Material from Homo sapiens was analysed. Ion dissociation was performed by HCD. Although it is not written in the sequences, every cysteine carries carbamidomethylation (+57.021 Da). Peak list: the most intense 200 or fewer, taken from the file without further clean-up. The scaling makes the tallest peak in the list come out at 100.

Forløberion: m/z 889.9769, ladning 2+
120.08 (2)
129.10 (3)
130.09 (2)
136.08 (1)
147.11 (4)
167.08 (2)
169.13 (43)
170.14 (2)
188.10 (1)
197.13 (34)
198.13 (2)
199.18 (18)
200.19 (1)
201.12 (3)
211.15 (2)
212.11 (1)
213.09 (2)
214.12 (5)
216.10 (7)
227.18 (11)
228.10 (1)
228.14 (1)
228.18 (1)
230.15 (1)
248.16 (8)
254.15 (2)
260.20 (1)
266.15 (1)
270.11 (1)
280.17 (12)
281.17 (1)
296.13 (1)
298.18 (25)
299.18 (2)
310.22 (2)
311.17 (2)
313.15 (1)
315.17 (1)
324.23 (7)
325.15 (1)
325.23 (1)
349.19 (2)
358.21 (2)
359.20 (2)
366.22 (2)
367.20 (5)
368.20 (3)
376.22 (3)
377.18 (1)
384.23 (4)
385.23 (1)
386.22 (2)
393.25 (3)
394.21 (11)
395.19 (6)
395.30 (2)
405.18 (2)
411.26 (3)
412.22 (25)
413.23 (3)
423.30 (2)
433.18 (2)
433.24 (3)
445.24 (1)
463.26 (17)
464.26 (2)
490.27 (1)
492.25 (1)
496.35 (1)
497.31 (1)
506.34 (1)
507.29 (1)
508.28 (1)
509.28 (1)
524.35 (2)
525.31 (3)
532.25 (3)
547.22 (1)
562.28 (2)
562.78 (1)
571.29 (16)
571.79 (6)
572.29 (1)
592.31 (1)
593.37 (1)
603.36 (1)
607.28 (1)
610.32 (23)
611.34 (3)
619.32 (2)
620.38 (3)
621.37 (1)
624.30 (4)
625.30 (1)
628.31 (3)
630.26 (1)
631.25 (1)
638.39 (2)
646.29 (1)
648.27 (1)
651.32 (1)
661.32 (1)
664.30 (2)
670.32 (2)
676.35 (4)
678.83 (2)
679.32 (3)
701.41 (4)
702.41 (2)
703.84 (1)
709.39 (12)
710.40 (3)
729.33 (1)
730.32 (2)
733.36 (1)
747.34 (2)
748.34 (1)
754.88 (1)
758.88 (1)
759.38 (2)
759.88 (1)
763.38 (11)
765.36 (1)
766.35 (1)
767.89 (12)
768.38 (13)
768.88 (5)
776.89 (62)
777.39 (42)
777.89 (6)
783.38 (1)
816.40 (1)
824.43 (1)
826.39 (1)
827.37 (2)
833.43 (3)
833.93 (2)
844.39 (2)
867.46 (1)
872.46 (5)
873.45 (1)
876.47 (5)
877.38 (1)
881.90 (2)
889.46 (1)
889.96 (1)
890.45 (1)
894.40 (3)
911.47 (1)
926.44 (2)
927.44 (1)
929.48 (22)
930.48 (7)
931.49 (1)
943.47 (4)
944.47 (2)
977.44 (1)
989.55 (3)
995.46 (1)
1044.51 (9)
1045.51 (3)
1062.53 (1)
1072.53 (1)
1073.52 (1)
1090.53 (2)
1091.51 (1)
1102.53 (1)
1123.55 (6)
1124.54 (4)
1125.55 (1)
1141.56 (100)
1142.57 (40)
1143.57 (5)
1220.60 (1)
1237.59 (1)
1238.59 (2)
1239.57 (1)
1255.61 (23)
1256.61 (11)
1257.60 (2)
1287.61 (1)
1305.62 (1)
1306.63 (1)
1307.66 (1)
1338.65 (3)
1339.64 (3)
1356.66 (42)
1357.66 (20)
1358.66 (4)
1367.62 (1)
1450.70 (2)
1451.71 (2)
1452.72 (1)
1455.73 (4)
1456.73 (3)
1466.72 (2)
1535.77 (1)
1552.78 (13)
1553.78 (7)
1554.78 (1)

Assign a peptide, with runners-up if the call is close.
LLPVTNPDGYVFSQTK, 99%

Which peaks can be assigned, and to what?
[(1141.56, "y10"), (776.89, "y14(2+)"), (169.13, "PV-28 internal"), (1356.66, "y12"), (777.39, "y14(2+) M+1"), (1142.57, "y10 M+1"), (197.13, "PV internal"), (412.22, "PVTN internal"), (298.18, "PVT internal"), (610.32, "y5"), (1255.61, "y11"), (929.48, "y8"), (1357.66, "y12 M+1"), (199.18, "a2"), (463.26, "y4"), (571.29, "y10(2+)"), (1552.78, "y14"), (768.38, "y14-17(2+)"), (280.17, "PVT-18 internal"), (709.39, "y6"), (767.89, "y14-18(2+)"), (227.18, "b2"), (1256.61, "y11 M+1"), (1044.51, "y9"), (248.16, "y2"), (930.48, "y8 M+1"), (216.10, "TN internal"), (324.23, "b3"), (1553.78, "y14 M+1"), (571.79, "y10(2+) M+1"), (1123.55, "y10-18"), (777.89, "y14(2+) M+2"), (1143.57, "y10 M+2"), (872.46, "y7"), (768.88, "y14-17(2+) M+1"), (1455.73, "y13"), (624.30, "PVTNPD internal"), (147.11, "y1"), (1358.66, "y12 M+2"), (1045.51, "y9 M+1"), (413.23, "PVTN internal M+1"), (376.22, "y3"), (532.25, "PDGYV internal"), (833.43, "y15(2+)"), (679.32, "PDGYVF internal"), (710.40, "y6 M+1"), (628.31, "y11(2+)"), (411.26, "LPVT internal"), (1338.65, "y12-18"), (201.12, "VT internal"), (620.38, "b6-18"), (1456.73, "y13 M+1"), (129.10, "y1-18"), (120.08, "imm. F"), (1238.59, "y11-17"), (678.83, "y12(2+)"), (433.18, "PDGY internal"), (833.93, "y15(2+) M+1"), (1257.60, "y11 M+2"), (310.22, "LPV internal"), (524.35, "b5"), (358.21, "y3-18"), (359.20, "y3-17"), (299.18, "PVT internal M+1"), (213.09, "PD internal"), (211.15, "LP internal"), (198.13, "PV internal M+1"), (170.14, "PV-28 internal M+1"), (423.30, "b4"), (395.30, "a4"), (130.09, "y1-17"), (638.39, "b6"), (562.28, "y10-18(2+)"), (670.32, "y12-17(2+)"), (270.11, "PDG internal"), (621.37, "b6-17"), (592.31, "y5-18"), (506.34, "b5-18"), (509.28, "PVTNP internal"), (230.15, "y2-18"), (188.10, "TN-28 internal"), (200.19, "a2 M+1"), (496.35, "a5"), (136.08, "imm. Y"), (911.47, "y8-18"), (1237.59, "y11-18"), (313.15, "TNP internal"), (281.17, "PVT-18 internal M+1"), (315.17, "VTN internal"), (1554.78, "y14 M+2"), (445.24, "y4-18"), (931.49, "y8 M+2"), (325.23, "b3 M+1"), (572.29, "y10(2+) M+2"), (212.11, "NP internal"), (824.43, "y15-18(2+)"), (228.18, "b2 M+1"), (562.78, "y10-18(2+) M+1")]

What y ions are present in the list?
y1, y2, y3, y4, y5, y6, y7, y8, y9, y10, y11, y12, y13, y14 and y15.

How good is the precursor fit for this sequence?
The calculated m/z is 889.9698, so the error is +8.0 ppm.